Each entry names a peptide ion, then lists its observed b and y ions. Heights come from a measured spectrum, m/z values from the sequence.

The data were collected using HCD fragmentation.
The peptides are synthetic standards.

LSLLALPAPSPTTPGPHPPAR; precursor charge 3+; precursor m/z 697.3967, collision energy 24
175.12 1 y1+
201.12 1 b2+
314.21 4 b3+
337.69 1 y6++
343.21 1 y3+
414.73 1 y8++
427.29 2 b4+
440.26 2 y4+
465.25 1 y9++
498.33 13 b5+
564.30 2 y11++
607.82 1 y12++
611.41 7 b6+
656.34 23 y13++
674.37 1 y6+
691.86 4 y14++
708.47 1 b7+
731.39 2 y7+
740.39 100 y15++
779.50 1 b8+
796.93 13 y16++
828.45 3 y8+
832.45 9 y17++
888.99 2 y18++
923.02 1 b19++
929.50 1 y9+
945.53 1 y19++
989.05 1 y20++
1030.54 1 y10+
1127.60 2 y11+
1214.63 1 y12+
1311.68 1 y13+
1382.72 1 y14+
1479.77 1 y15+

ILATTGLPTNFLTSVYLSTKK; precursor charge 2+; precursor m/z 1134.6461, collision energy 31
227.18 64 b2+
275.21 10 y2+
298.21 27 b3+
376.26 14 y3+
463.29 29 y4+
557.33 64 b6+
576.37 10 y5+
670.41 19 b7+
739.43 40 y6+
799.94 19 y14++
838.50 16 y7+
925.54 25 y8+
1026.58 29 y9+
1139.67 22 y10+
1286.74 16 y11+
1400.78 14 y12+
1598.88 100 y14+

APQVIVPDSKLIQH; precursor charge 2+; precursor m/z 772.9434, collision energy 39
156.08 100 y1+
169.10 31 b2+
284.14 18 y2+
297.16 76 b3+
396.22 97 b4+
397.22 31 y3+
469.26 4 y8++
509.31 26 b5+
510.30 19 y4+
608.38 5 b6+
638.40 5 y5+
725.43 21 y6+
737.42 5 y13++
840.46 5 y7+
937.51 43 y8+
1036.58 13 y9+
1149.66 7 y10+
1248.73 4 y11+

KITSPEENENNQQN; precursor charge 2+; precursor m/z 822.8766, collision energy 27
133.06 20 y1+
242.19 27 b2+
261.12 83 y2+
343.23 62 b3+
389.18 23 y3+
430.27 94 b4+
503.22 17 y4+
514.75 2 b9++
527.32 3 b5+
571.77 4 b10++
617.26 14 y5+
628.79 29 b11++
656.36 31 b6+
692.82 90 b12++
746.31 8 y6+
756.85 100 b13++
785.40 52 b7+
860.35 16 y7+
899.45 28 b8+
989.39 7 y8+
1028.49 41 b9+
1118.43 2 y9+
1142.53 38 b10+
1215.49 32 y10+
1256.58 41 b11+
1302.52 13 y11+
1384.63 37 b12+
1403.57 5 y12+

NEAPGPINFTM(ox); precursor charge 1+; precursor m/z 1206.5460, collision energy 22
166.05 1 y1+
244.09 1 b2+
267.10 1 y2+
315.13 1 b3+
414.17 1 y3+
469.20 1 b5+
528.21 3 y4+
566.26 1 b6+
679.34 10 b7+
738.35 7 y6+
793.38 4 b8+
795.37 2 y7+
892.42 100 y8+
940.45 10 b9+
963.46 22 y9+
1041.50 7 b10+
1092.50 1 y10+